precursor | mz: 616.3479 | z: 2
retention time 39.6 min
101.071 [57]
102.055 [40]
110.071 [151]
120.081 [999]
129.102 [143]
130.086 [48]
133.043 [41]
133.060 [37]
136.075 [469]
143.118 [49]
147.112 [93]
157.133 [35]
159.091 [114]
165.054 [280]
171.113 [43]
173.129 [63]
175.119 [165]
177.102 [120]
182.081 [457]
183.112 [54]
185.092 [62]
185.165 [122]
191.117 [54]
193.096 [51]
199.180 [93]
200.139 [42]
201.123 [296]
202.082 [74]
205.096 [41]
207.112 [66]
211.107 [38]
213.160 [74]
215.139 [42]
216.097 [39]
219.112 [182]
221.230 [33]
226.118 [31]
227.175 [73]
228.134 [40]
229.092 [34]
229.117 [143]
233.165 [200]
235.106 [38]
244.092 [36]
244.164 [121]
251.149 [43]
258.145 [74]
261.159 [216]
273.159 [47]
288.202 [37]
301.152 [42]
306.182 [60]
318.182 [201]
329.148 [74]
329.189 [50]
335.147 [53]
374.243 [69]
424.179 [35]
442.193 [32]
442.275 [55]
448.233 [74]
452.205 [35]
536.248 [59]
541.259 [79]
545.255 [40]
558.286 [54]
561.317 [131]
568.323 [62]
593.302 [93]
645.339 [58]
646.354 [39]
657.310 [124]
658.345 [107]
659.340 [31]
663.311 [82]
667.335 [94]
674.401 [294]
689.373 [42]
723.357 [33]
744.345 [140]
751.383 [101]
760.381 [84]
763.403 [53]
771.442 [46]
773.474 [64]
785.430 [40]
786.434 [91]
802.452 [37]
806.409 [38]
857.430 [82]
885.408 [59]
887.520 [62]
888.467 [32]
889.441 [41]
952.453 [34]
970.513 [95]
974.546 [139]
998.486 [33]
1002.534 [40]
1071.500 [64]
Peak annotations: 133.043 -> immonium C(cam); 175.119 -> y1; 258.145 -> b3; 329.189 -> y5-NH3++; 335.147 -> y2; 442.193 -> b5-NH3; 448.233 -> y3; 541.259 -> b6-NH3; 558.286 -> b6; 561.317 -> y4; 674.401 -> y5; 773.474 -> y6; 887.520 -> y7; 974.546 -> y8
Top hit: SGISNVILIC[Carbamidomethyl]R, 90%
PTMs: carbamidomethylation on C10
Chemical formula: C52H94N16O16S
Error: +4.7 ppm
Bond coverage: 8 of 10
Protein match: SEC12-like protein 2 (STL2P, Q39221)
Location: 71-81
Organism: Arabidopsis thaliana
Stretches of unproven order: S1-I3

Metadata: The sample derives from Arabidopsis thaliana. Recorded for this sample: material: anthers; time: flower stage 12-15; genotype: wild type; extract: anti-FLAG immunoprecipitation. The protease here was trypsin. Instrument = LTQ; fragmentation = HCD.